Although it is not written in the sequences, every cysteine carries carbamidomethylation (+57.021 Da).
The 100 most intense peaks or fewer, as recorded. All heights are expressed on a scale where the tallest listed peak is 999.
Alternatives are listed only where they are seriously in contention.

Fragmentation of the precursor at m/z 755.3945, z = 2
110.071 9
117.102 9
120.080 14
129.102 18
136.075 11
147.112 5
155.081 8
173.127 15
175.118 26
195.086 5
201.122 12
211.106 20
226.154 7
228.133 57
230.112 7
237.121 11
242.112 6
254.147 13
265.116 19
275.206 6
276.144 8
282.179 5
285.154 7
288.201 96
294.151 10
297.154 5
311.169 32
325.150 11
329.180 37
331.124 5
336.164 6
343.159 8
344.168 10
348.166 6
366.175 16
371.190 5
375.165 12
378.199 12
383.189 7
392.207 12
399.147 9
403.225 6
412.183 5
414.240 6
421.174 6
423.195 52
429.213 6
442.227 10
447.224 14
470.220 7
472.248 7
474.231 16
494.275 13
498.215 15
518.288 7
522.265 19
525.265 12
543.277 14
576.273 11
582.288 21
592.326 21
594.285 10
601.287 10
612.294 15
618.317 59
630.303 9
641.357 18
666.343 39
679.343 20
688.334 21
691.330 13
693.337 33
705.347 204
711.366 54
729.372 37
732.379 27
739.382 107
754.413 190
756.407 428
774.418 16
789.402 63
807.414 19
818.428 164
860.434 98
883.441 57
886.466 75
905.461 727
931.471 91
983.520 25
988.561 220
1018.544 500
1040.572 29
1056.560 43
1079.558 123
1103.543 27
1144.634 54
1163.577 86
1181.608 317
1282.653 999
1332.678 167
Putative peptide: VQTYLSLSSQDIR, firm, 99%
Modifications: none | Theoretical neutral mass: 1508.7835 Da | Explained intensity: 55% | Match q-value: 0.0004 | Source protein: Golgi apparatus protein 1 (PPAR00522_LOCUS1567, A0A7S0UQB4) | Position in protein: 351-363 | Order not shown by the fragments: V1-Q2, S9-Q10
Fragment assignments:
m/z 175.118: y1
m/z 288.201: y2
m/z 403.225: y3
m/z 618.317: y5
m/z 705.347: y6
m/z 818.428: y7
m/z 905.461: y8
m/z 1018.544: y9
m/z 1181.608: y10
m/z 1282.653: y11
m/z 228.133: b2
m/z 329.180: b3
m/z 601.287: y5-NH3
m/z 211.106: b2-NH3
m/z 311.169: b3-H2O
m/z 474.231: b4-H2O
m/z 230.112: int QT
m/z 237.121: int TY-CO
m/z 265.116: int TY
m/z 331.124: int SQD
m/z 378.199: int TYL
m/z 136.075: Imm-Y
Further peaks fit a co-eluting peptide: TVPGSTVTSVPGVFAAGDVQDKK, 3+, precursor 754.06. Ions: y1 147.112, b2 201.122, y2 275.206, b5 442.227, y4 518.288, b6 543.277, y6 732.379, y7 789.402

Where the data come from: Source species: Polytomella sp. SAG 198.80. Recorded for this sample: strain: SAG 198.80; material: cells; medium: HAP medium with acetate (1 gC/L); time: exponential growth phase. Digest: trypsin. Analysis was carried out on Q Exactive HF.